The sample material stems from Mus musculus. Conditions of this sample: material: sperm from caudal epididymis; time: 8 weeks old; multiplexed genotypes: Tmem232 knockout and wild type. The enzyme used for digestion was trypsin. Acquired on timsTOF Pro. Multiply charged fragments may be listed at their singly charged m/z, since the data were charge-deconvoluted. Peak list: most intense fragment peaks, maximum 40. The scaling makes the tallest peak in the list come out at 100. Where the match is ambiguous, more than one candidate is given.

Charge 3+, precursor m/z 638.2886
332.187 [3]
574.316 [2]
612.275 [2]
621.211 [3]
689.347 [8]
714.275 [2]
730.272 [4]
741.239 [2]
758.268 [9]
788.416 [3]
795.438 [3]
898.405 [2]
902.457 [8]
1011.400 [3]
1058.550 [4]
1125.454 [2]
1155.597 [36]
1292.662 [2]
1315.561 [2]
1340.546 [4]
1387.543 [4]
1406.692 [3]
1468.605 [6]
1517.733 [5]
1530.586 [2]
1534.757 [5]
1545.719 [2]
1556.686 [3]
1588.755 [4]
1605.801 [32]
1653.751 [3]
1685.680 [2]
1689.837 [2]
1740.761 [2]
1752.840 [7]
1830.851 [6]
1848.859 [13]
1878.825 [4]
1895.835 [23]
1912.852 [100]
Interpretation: C[Carbamidomethyl]M[Oxidation]AQNHPGVNVDELGQK
Estimated probability: 99%
Matched intensity: 76% | Protein match: Mucin-2 (Muc5b, E9Q5I3) | Taxon: Mus musculus | Measured neutral mass: 1911.844 Da
Peak annotations:
332.187 [3] (y3)
574.316 [2] (y5)
612.275 [2] (unassigned)
621.211 [3] (b5)
689.347 [8] (y6)
714.275 [2] (unassigned)
730.272 [4] (a6)
741.239 [2] (b6-NH3)
758.268 [9] (b6)
788.416 [3] (y7)
795.438 [3] (unassigned)
898.405 [2] (unassigned)
902.457 [8] (y8)
1011.400 [3] (b9)
1058.550 [4] (y10)
1125.454 [2] (b10)
1155.597 [36] (y11)
1292.662 [2] (y12)
1315.561 [2] (unassigned)
1340.546 [4] (unassigned)
1387.543 [4] (unassigned)
1406.692 [3] (y13)
1468.605 [6] (b13)
1517.733 [5] (y14-NH3)
1530.586 [2] (unassigned)
1534.757 [5] (y14)
1545.719 [2] (unassigned)
1556.686 [3] (unassigned)
1588.755 [4] (y15-NH3)
1605.801 [32] (y15)
1653.751 [3] (unassigned)
1685.680 [2] (unassigned)
1689.837 [2] (unassigned)
1740.761 [2] (unassigned)
1752.840 [7] (y16)
1830.851 [6] (unassigned)
1848.859 [13] (unassigned)
1878.825 [4] (unassigned)
1895.835 [23] (unassigned)
1912.852 [100] (prec)